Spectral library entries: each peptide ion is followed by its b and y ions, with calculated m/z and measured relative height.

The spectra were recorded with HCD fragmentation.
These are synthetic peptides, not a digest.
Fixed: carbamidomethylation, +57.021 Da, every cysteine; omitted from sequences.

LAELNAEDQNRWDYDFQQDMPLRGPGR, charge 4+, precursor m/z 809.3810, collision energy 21
175.119 1 y1+
185.128 73 b2+
314.171 58 b3+
376.730 2 y7++
427.255 23 b4+
442.250 14 y8++
499.764 2 y9++
541.298 11 b5+
563.793 3 y10++
612.335 8 b6+
627.807 6 b11++
627.822 6 y11++
701.356 13 y12++
713.006 2 y17+++
720.847 1 b12++
741.378 2 b7+
751.020 7 y18+++
758.870 10 y13++
778.360 5 b13++
793.706 12 y19+++
832.049 24 y20+++
840.402 13 y14++
856.405 2 b8+
859.892 2 b14++
875.063 47 y21+++
897.915 8 y15++
898.742 50 y22+++
936.756 100 y23+++
969.444 4 b24+++
974.451 60 y24+++
990.940 6 b16++
990.955 6 y16++
1017.465 83 y25+++
1041.144 27 y26+++
1176.512 1 b19++

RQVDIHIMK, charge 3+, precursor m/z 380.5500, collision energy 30
147.113 25 y1+
250.135 1 b4++
264.652 27 y4++
278.153 14 y2+
285.167 13 b2+
321.194 10 y5++
375.206 43 b6++
384.235 9 b3+
391.237 13 y3+
431.748 6 b7++
497.269 1 b8++
499.262 100 b4+
528.296 15 y4+
612.346 44 b5+
641.380 2 y5+
749.405 12 b6+
756.407 1 y6+

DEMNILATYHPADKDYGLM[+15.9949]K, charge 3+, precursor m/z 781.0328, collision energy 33
147.113 7 y1+
245.077 100 b2+
294.148 15 y2+
376.117 19 b3+
407.232 4 y3+
464.254 7 y4+
490.160 28 b4+
577.282 11 y10++
603.244 16 b5+
627.317 17 y5+
645.811 12 y11++
716.328 2 b6+
727.343 2 y12++
742.344 4 y6+
777.867 11 y13++
813.385 25 y14++
869.927 37 y15++
870.439 41 y7+
926.469 10 y16++
983.491 10 y17++
985.466 3 y8+
1049.011 4 y18++
1056.503 4 y9+
1153.556 39 y10+
1290.615 5 y11+
1554.726 2 y13+
1625.763 2 y14+

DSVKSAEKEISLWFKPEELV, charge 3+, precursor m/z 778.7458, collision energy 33
118.086 73 y1+
203.066 39 b2+
231.170 55 y2+
430.230 28 b4+
487.743 71 b9++
517.262 21 b5+
544.285 27 b10++
586.308 100 y5+
587.801 18 b11++
588.299 19 b6+
714.403 51 y6+
717.341 37 b7+
845.436 41 b8+
861.472 40 y7+
974.479 35 b9+
1047.551 36 y8+
1052.533 19 b18++
1160.635 18 y9+
1247.667 22 y10+

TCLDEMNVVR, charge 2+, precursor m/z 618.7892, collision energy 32
175.119 13 y1+
262.086 68 b2+
274.187 8 y2+
373.256 3 y3+
375.170 4 b3+
487.299 11 y4+
490.197 4 b4+
568.265 4 y9++
747.382 33 y6+
862.409 78 y7+
975.493 100 y8+
1135.523 3 y9+

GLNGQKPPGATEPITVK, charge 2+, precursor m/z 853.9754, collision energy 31
147.113 6 y1+
171.113 5 b2+
246.181 6 y2+
285.156 6 b3+
342.177 9 b4+
347.229 9 y3+
470.236 9 b5+
555.314 9 y11++
557.366 20 y5+
575.796 3 b12++
598.331 4 b6+
619.361 6 y12++
695.383 3 b7+
711.901 2 y14++
768.923 3 y15++
787.456 3 y7+
915.515 8 y9+
1012.567 16 y10+
1021.543 2 b11+
1109.620 100 y11+
1150.585 18 b12+
1237.715 8 y12+
1360.722 3 b14+

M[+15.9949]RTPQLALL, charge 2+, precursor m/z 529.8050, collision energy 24
132.102 8 y1+
245.186 29 y2+
304.144 1 b2+
315.655 4 b5++
316.223 3 y3+
372.197 31 b6++
405.191 1 b3+
407.716 100 b7++
429.307 1 y4+
464.258 50 b8++
630.303 10 b5+
654.419 1 y6+
743.387 13 b6+
755.466 1 y7+
814.424 69 b7+
927.508 11 b8+

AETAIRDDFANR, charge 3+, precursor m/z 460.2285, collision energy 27
175.119 2 y1+
180.603 1 y3++
201.087 13 b2+
254.137 1 y4++
289.162 1 y2+
302.135 1 b3+
360.199 3 y3+
373.172 1 b4+
447.215 4 y7++
503.757 10 y8++
507.267 5 y4+
539.275 19 y9++
589.799 100 y10++
622.294 1 y5+
642.357 1 b6+
654.321 12 y11++
737.321 1 y6+
872.411 1 b8+

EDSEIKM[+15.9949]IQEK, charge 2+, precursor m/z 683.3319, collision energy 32
147.113 96 y1+
245.077 44 b2+
276.155 63 y2+
332.109 35 b3+
396.718 6 y6++
404.214 28 y3+
425.187 3 b7++
453.260 25 y7++
461.151 64 b4+
517.298 44 y4+
517.781 9 y8++
545.758 2 b9++
561.297 100 y9++
574.235 21 b5+
618.811 28 y10++
664.333 53 y5+
702.330 8 b6+
792.428 79 y6+
849.366 15 b7+
905.512 42 y7+
962.450 13 b8+
1034.555 11 y8+
1090.509 9 b9+
1121.587 11 y9+
1219.551 9 b10+

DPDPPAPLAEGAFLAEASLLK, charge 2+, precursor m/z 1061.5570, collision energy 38
147.113 19 y1+
213.087 100 b2+
260.197 19 y2+
328.114 18 b3+
425.167 32 b4+
460.313 9 y4+
531.350 17 y5+
593.257 21 b6+
731.430 19 y7+
765.432 11 y15++
991.582 18 y9+
1119.641 17 y11+
1131.532 16 b12+
1248.683 18 y12+
1319.721 8 y13+
1529.857 26 y15+

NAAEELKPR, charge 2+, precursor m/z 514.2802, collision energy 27
175.119 4 y1+
186.087 83 b2+
257.124 41 b3+
272.172 57 y2+
321.700 3 y5++
386.167 17 b4+
386.222 13 y6++
400.267 33 y3+
421.740 100 y7++
457.259 57 y8++
513.351 44 y4+
515.210 19 b5+
628.294 10 b6+
642.393 48 y5+
756.389 2 b7+
771.436 81 y6+
842.473 90 y7+
853.441 1 b8+
913.510 4 y8+